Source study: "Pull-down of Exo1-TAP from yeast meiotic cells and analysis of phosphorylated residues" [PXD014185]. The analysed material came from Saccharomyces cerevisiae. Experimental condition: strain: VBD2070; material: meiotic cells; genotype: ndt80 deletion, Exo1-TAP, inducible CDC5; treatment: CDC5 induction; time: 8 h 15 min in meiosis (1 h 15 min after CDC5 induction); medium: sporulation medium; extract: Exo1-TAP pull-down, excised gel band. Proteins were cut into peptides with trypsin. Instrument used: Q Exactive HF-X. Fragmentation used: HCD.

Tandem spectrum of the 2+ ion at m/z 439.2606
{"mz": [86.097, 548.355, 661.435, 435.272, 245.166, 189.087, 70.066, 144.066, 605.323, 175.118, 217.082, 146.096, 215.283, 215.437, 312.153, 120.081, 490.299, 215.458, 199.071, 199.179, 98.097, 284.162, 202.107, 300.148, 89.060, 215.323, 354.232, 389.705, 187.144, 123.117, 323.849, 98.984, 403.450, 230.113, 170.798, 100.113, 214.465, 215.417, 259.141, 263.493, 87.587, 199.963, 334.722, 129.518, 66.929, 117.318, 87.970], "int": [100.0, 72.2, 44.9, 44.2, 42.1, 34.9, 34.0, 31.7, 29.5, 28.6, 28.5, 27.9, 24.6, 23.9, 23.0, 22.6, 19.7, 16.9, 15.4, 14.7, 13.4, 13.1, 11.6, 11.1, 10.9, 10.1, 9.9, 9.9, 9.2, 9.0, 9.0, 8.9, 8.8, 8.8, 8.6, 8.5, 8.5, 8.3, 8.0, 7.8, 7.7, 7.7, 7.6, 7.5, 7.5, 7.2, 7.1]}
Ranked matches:
1. DTLLFLR (prob. 90%)
Calculated mass: 876.5069 Da
Intensity explained: 45%
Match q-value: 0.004
From protein: Long-chain-fatty-acid--CoA ligase 2 (FAA2, P39518)
Observed mass: 876.507 Da
Order not shown by the fragments: D1-T2, F5-L6
Assignments: 86.097 imm(L/I) | 120.081 imm(F) | 175.118 y_1+ | 189.087 a_2+ | 199.071 b_2-H2O+ | 217.082 b_2+ | 312.153 b_3-H2O+ | 435.272 y_3+ | 548.355 y_4+ | 661.435 y_5+